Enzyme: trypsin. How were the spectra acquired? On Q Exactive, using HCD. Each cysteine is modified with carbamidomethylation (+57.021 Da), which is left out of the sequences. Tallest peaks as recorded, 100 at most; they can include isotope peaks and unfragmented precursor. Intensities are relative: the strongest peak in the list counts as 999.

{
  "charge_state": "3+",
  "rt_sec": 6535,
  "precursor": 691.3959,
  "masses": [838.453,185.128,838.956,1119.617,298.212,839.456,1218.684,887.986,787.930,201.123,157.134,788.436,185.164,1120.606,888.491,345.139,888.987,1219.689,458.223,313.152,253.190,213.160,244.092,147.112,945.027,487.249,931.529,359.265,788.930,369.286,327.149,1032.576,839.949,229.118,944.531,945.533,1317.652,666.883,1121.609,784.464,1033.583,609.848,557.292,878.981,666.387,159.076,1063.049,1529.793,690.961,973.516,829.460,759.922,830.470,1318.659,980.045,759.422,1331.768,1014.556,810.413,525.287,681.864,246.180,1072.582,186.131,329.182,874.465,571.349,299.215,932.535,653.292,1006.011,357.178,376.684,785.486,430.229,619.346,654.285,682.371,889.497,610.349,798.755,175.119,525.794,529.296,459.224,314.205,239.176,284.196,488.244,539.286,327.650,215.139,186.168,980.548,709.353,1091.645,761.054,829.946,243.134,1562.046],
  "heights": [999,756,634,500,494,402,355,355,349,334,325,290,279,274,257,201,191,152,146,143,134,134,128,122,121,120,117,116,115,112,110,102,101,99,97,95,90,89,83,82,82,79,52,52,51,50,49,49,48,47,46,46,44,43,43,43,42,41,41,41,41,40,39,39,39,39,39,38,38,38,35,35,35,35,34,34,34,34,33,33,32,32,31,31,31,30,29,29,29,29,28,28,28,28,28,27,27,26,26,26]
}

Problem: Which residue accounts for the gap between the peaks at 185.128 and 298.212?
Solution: The distance between the peaks is 113.084, which fits the residue mass of leucine or isoleucine (L/I), 113.084.

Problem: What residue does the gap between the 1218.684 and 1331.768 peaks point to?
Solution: They sit 113.084 apart, and that matches leucine or isoleucine (L/I) (residue mass 113.084).

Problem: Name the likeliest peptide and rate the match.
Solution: LALVTGGEIVSTFGRPDLVK (99%)

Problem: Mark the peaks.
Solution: 147.112 is y1, 157.134 is a2, 159.076 is internal-TG, 185.128 is b2, 185.164 is internal-LV-CO, 186.131 is b2+i, 186.168 is internal-LV-CO+i, 201.123 is internal-VT, 213.160 is internal-LV, 215.139 is internal-EI-CO, 229.118 is internal-DL, 243.134 is internal-EI, 244.092 is internal-GGE, 246.180 is y2, 284.196 is internal-ALV, 298.212 is b3, 299.215 is b3+i, 314.205 is internal-LVT, 345.139 is internal-TGGE, 357.178 is internal-GGEI, 359.265 is y3, 571.349 is y5, 609.848 is y11^2, 610.349 is y11^2+i, 666.387 is y12^2, 759.422 is y14^2, 759.922 is y14^2+i, 784.464 is y7, 787.930 is y15^2, 788.436 is y15^2+i, 829.946 is y16-NH3^2, 838.453 is y16^2, 838.956 is y16^2+i, 839.456 is y16^2+2i, 878.981 is y17-H2O^2, 887.986 is y17^2, 888.491 is y17^2+i, 888.987 is y17^2+2i, 889.497 is y17^2+3i, 931.529 is y8, 932.535 is y8+i, 944.531 is y18^2, 945.027 is y18^2+i, 945.533 is y18^2+2i, 980.045 is y19^2, 980.548 is y19^2+i, 1032.576 is y9, 1033.583 is y9+i, 1119.617 is y10, 1218.684 is y11, 1219.689 is y11+i, 1331.768 is y12

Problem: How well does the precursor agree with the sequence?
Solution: Calc. m/z 691.3965, error -0.9 ppm.

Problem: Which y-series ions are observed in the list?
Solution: y1, y2, y3, y5, y7, y8, y9, y10, y11, y12, y14, y15, y16, y17, y18 and y19.

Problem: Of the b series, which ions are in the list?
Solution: b2 and b3.

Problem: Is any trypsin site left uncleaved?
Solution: No missed sites.